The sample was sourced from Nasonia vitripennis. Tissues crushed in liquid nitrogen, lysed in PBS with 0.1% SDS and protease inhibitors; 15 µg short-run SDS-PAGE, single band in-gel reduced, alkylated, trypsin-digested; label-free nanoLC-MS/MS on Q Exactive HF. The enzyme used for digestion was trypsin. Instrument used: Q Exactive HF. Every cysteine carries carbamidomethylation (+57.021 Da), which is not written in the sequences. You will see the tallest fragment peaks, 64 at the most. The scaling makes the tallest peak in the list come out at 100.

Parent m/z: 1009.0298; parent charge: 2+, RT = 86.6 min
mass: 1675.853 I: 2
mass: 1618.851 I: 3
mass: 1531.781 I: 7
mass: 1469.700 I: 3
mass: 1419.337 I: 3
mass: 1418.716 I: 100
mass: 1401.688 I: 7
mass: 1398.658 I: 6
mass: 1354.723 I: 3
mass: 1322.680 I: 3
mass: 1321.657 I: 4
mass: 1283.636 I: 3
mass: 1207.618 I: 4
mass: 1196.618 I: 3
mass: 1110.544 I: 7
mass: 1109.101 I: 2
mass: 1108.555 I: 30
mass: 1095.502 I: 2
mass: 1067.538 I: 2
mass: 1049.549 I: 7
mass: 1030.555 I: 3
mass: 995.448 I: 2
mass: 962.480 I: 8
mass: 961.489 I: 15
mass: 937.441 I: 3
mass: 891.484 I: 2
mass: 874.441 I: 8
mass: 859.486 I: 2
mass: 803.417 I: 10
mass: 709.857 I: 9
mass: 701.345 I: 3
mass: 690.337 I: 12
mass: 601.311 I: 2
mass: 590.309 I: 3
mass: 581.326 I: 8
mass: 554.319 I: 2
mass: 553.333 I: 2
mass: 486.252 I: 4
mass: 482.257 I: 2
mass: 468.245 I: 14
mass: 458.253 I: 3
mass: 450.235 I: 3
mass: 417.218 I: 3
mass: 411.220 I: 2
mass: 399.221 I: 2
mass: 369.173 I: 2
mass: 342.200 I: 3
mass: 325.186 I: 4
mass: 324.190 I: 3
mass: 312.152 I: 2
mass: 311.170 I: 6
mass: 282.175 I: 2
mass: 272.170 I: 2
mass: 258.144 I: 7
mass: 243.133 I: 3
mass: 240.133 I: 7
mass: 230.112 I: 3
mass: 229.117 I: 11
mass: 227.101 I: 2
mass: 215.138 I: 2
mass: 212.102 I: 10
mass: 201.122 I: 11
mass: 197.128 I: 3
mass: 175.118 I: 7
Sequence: EVLGSLPNVFSALCLNQR
Match probability: 99%
Modified residues: only the fixed ones | Chemical formula: C88H145N25O27S | Calculated monoisotopic mass: 2016.0462 Da | Backbone bonds with an ion: 14 of 17 | Measured neutral mass: 2016.045 Da
Fragment matches: y1 at 175.118, a2 at 201.122, int(PN) at 212.102, b2 at 229.117, int(LGS-H2O) at 240.133, int(LGS) at 258.144, int(PNV) at 311.170, b3-H2O at 324.190, int(LPN) at 325.186, b3 at 342.200, b4 at 399.221, y3 at 417.218, b5-H2O at 468.245, b5 at 486.252, b6-H2O at 581.326, y5 at 690.337, y12-NH3²⁺ at 701.345, y12²⁺ at 709.857, y6 at 803.417, y7 at 874.441, b9-H2O at 891.484, y8 at 961.489, y9 at 1108.555, b12-H2O at 1196.618, y10 at 1207.618, y11 at 1321.657, y12-NH3 at 1401.688, y12 at 1418.716, y13 at 1531.781, y14 at 1618.851, y15 at 1675.853